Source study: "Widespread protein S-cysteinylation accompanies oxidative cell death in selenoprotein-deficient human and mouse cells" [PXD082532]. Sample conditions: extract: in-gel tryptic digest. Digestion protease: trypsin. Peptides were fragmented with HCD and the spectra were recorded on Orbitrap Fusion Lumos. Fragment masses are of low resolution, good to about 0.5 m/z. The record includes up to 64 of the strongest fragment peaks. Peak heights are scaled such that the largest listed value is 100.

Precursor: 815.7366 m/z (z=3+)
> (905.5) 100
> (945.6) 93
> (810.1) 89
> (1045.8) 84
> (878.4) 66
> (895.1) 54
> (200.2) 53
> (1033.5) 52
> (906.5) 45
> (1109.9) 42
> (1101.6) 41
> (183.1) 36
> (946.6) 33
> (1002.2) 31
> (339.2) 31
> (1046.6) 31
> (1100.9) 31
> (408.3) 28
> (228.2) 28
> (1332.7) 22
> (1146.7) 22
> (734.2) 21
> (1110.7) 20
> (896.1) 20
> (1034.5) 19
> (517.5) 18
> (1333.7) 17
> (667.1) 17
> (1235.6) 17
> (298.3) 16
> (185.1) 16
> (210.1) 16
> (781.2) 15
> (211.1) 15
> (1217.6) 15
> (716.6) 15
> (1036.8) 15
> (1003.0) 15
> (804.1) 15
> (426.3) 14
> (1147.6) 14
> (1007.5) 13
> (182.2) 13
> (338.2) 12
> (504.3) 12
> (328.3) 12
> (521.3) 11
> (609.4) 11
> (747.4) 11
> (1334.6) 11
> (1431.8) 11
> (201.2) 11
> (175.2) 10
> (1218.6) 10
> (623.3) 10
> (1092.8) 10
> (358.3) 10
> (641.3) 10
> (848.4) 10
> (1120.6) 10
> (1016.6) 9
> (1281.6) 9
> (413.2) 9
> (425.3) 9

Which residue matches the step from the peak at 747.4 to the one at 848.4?
Between the peaks lies a gap of 101.0, matching threonine (T), for which the residue mass is 101.0.

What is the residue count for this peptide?
Number of residues: 21.

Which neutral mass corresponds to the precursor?
A neutral mass of 2444.188 Da follows from (m/z − 1.00728) × 3.

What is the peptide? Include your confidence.
#1 QVQSLTC(+125.05)EVDALKGTNESLER [0.99]

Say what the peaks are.
905.5 is y8 | 945.6 is y16²⁺ | 810.1 is prec-H2O³⁺ | 1045.8 is y18²⁺ | 895.1 is y15²⁺ | 200.2 is a2 | 1033.5 is y9 | 906.5 is y8 isotope | 1109.9 is y19²⁺ | 1002.2 is y17²⁺ | 339.2 is b3-NH3 | 228.2 is b2 | 1332.7 is y12 | 1146.7 is y10 | 1034.5 is y9 isotope | 517.5 is y9²⁺ | 1333.7 is y12 isotope | 667.1 is y12²⁺ | 210.1 is b2-H2O | 781.2 is y14²⁺ | 1217.6 is y11 | 716.6 is y13²⁺ | 426.3 is b4-NH3 | 1147.6 is y10 isotope | 338.2 is b3-H2O | 504.3 is y4 | 328.3 is a3 | 521.3 is y14³⁺ | 609.4 is y11²⁺ | 747.4 is y6 | 1431.8 is y13 | 175.2 is y1 | 1218.6 is y11 isotope | 848.4 is y7 | 1016.6 is y9-NH3 | 1281.6 is b11-H2O

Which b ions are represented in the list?
b2.

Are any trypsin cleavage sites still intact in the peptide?
Cleavage was missed after K13, for a total of 1.

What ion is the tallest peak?
At m/z 905.5 the ion is y8, which denotes the last 8 residues (GTNESLER), charge 1+.

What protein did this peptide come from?
Vimentin (VIM, P08670, Homo sapiens), residues 322 to 342 (other genes whose proteins hold it: 1).